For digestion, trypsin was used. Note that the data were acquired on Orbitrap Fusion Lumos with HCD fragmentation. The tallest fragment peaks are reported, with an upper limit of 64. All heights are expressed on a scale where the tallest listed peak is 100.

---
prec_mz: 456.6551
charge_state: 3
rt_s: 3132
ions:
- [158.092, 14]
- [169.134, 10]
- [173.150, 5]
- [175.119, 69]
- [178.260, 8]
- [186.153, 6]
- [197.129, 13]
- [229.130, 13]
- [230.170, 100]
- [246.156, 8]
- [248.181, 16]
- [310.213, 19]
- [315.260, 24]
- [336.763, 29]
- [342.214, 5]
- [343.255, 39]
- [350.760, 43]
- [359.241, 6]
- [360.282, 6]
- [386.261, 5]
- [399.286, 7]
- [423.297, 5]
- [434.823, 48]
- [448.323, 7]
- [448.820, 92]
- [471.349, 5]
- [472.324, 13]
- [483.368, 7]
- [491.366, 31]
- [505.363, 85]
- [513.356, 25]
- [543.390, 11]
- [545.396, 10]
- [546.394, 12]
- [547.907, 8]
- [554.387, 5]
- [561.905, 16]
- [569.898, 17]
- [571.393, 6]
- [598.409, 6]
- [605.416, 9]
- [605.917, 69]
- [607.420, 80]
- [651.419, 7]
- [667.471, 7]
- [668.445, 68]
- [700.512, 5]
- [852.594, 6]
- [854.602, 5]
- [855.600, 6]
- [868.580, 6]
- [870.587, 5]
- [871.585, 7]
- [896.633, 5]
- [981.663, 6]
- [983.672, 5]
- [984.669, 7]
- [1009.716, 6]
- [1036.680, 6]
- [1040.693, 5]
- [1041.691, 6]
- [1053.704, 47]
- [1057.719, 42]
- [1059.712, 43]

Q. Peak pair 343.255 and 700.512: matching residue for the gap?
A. The residue matching the gap of 357.257 is lysine (K) with a TMT 6/10/11-plex tag, residue mass 357.258.

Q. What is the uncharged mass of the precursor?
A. Evaluating 3 × (m/z − 1.00728) gives 1366.943 Da.

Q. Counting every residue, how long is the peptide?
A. Length: 8 residues.

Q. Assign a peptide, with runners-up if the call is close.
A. [TMT6plex]-LK[TMT6plex]PVLIAR (99%)

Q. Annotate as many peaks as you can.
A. 230.170 (cleaved tag); 448.820 (b4²⁺); 505.363 (b5²⁺); 175.119 (y1); 668.445 (y6); 350.760 (b2²⁺); 343.255 (b1); 513.356 (y7²⁺); 315.260 (a1); 310.213 (int PVL); 561.905 (b6²⁺); 158.092 (y1-NH3); 229.130 (y2-NH3); 197.129 (int PV); 472.324 (y4); 169.134 (int PV-CO); 246.156 (y2); 667.471 (int K[TMT6plex]PVL); 651.419 (y6-NH3); 399.286 (b3²⁺); 571.393 (y5); 1009.716 (b5); 359.241 (y3); 423.297 (int PVLI); 896.633 (b4); 700.512 (b2); 554.387 (int K[TMT6plex]PV); 342.214 (y3-NH3)

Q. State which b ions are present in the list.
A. b1, b2, b3, b4, b5 and b6.

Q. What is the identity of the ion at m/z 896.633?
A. The ion observed at m/z 896.633 is b4. It represents the first 4 residues (LKPV), charge 1+.

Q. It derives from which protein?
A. Macrophage-capping protein (Capg, A0A8C2LBR7), residues 29 to 36; the same sequence is also encoded elsewhere (other genes: 1).